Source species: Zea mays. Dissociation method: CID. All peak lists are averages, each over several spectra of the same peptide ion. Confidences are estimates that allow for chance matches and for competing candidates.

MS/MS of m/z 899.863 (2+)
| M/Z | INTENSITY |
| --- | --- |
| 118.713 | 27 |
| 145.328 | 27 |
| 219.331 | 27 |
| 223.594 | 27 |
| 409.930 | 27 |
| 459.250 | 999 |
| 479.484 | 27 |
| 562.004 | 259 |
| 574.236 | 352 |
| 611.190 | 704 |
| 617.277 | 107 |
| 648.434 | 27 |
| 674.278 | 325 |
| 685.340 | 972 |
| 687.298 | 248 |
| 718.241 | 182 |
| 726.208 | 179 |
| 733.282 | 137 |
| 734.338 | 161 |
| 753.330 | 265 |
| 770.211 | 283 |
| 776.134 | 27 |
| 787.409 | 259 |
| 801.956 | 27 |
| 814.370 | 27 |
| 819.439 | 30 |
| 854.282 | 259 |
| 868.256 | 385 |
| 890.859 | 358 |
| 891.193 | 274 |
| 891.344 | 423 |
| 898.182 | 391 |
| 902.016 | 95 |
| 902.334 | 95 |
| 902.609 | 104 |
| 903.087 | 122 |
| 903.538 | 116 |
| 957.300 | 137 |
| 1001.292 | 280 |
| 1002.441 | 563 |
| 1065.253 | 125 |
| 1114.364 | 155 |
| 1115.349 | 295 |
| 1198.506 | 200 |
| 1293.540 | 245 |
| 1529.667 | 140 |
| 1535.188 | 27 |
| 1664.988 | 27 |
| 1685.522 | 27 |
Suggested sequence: HGDADDDAGMEPEPAGSK [0.90]
Modifications: none; Chemical formula: C71H107N21O32S; Monoisotopic mass: 1797.7112 Da; Matched intensity: 44%; Bonds covered: 7 of 17; Stretches of unproven order: H1-D6, P12-E13, P14-K18
Marked peaks: 459.250 y5, 611.190 b6, 685.340 y7, 726.208 b7, 814.370 y8, 854.282 b9, 890.859 parent-H2O++, 891.344 parent-NH3++, 1002.441 y10, 1114.364 b11